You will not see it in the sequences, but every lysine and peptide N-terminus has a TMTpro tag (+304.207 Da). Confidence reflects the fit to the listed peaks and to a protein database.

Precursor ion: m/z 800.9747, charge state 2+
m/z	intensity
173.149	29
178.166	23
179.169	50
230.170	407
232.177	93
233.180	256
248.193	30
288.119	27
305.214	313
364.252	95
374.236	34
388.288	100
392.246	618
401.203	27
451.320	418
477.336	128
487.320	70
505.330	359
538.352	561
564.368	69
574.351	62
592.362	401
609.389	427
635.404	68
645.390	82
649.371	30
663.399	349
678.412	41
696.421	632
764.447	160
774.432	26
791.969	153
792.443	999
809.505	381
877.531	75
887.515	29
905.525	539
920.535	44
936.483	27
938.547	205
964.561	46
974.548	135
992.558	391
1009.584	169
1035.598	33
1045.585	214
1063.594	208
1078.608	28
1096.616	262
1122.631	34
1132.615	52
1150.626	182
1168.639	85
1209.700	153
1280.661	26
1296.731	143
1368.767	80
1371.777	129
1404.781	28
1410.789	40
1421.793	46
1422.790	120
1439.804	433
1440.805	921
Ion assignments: 451.320 y1 +K; 538.352 y2 +S; 609.389 y3 +A; 696.421 y4 +S; 809.505 y5 +L; 938.547 y6 +E; 1009.584 y7 +A; 1096.616 y8 +S; 1209.700 y9 +L; 392.246 b1 +S; 505.330 b2 +L; 592.362 b3 +S; 663.399 b4 +A; 792.443 b5 +E; 905.525 b6 +L; 992.558 b7 +S; 1063.594 b8 +A; 1150.626 b9 +S; 678.412 y4-H2O; 920.535 y6-H2O; 1078.608 y8-H2O; 487.320 b2-H2O; 574.351 b3-H2O; 645.390 b4-H2O; 774.432 b5-H2O; 887.515 b6-H2O; 974.548 b7-H2O; 1045.585 b8-H2O; 1132.615 b9-H2O; 364.252 a1; 477.336 a2; 564.368 a3; 635.404 a4; 764.447 a5; 877.531 a6; 964.561 a7; 1035.598 a8; 1122.631 a9; 791.969 prec-H2O²⁺; 288.119 internal SAE; 401.203 internal LSAE; 305.214 cleaved tag
First choice: SLSAELSASK 0.99
Mods: only the fixed ones
Formula: C57[13C]14H123N13[15N]4O23
Theoretical neutral mass: 1599.9329 Da
Precursor error: +1.2 ppm
Share of listed intensity explained: 75%
Cleavages seen: 9 of 9
Protein: Isoform 5 of Dystonin (Dst, Q91ZU6-5)
Protein positions: 1673-1682
Species: Mus musculus
Neutral mass: 1599.935 Da
Residues whose order the peaks leave open: none

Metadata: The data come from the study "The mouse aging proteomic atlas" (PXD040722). The specimen is from Mus musculus. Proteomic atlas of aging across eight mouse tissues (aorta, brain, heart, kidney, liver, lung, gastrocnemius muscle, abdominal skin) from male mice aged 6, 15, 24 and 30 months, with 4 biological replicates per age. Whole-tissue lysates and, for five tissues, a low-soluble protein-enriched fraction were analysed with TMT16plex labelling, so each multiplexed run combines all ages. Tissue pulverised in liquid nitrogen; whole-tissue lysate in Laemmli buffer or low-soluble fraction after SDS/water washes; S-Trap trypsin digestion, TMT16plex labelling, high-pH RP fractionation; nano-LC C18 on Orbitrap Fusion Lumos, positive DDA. The digestion used trypsin. The mass spectrometer was Orbitrap Fusion Lumos.